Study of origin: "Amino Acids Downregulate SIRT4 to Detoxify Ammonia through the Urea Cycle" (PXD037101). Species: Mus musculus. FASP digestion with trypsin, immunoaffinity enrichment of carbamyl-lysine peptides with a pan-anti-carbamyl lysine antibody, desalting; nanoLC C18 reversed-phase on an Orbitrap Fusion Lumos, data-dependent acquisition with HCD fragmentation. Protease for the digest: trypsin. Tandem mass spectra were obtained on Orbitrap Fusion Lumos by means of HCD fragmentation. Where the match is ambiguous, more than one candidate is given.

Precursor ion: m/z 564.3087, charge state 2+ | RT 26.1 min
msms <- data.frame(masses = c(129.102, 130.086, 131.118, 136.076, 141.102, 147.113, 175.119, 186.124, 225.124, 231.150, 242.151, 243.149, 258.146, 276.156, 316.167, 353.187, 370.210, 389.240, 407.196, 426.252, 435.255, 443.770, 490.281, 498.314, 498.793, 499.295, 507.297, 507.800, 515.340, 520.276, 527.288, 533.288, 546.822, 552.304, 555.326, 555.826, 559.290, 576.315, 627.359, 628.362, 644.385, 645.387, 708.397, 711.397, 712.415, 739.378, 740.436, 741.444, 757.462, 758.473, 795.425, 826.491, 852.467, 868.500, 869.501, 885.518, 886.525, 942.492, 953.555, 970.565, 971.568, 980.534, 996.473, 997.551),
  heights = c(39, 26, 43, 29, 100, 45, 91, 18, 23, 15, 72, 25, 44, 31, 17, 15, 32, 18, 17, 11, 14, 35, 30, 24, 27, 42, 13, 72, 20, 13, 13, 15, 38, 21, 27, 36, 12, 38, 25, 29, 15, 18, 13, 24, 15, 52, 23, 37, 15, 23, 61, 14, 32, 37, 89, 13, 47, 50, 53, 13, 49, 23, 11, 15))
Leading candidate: K(+57.02)FSGVYLEK
Posterior probability: 0.85
Also possible: anything else [0.15]
Monoisotopic mass: 1126.6023 Da; Matched intensity: 27%; Bond coverage: 7 of 8; Protein: Indolethylamine N-methyltransferase (Inmt, P40936); Organism: Mus musculus; Neutral mass: 1126.603 Da
What each peak is: 795.43 y7; 739.38 b6; 942.49 y8; 147.11 y1; 258.15 y2-H2O; 129.10 y1-H2O; 576.32 b5; 852.47 b7; 276.16 y2; 136.08 immonium Y; 130.09 y1-NH3; 552.30 y4; 389.24 y3; 407.20 SGVY internal; 316.17 b2-NH3; 708.40 y6; 559.29 b5-NH3